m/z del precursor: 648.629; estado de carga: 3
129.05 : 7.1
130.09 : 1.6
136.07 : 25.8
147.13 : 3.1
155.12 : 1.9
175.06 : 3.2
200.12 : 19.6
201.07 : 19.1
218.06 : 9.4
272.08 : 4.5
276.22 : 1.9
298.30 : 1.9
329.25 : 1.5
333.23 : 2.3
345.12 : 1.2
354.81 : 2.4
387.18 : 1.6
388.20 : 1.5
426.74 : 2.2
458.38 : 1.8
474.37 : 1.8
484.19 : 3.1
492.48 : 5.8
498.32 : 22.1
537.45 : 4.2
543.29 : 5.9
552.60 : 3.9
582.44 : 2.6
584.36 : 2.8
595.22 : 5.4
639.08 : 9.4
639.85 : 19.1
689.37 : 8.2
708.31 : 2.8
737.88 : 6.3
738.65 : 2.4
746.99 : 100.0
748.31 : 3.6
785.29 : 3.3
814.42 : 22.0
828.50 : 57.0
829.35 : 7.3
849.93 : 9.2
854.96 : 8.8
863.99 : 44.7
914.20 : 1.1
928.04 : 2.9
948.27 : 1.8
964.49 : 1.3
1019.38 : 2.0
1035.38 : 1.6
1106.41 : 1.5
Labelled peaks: y2 218.06, b2 200.12, b5 595.22, b6 708.31, b6 2+ 354.81, b12 2+ 639.85, b13 2+ 689.37, b14 2+ 746.99, b14 3+ 498.32, b15 2+ 828.50, b16 2+ 863.99, b17 2+ 928.04, y3-NH3 272.08, b14-H2O 2+ 737.88, b16-H2O 2+ 854.96, imm(Y) 136.07
Candidates, best first:
#1 KAEEHISSSHGDVDYAQA, probability 0.99
Mods: none
Share of listed intensity explained: 70%
Precursor neutral mass: 1942.865 Da
Peptide ends: one end was not made by the enzyme

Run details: The protease used was trypsin. Setup: Orbitrap Fusion, HCD. Fragment m/z values are accurate only to about 0.5.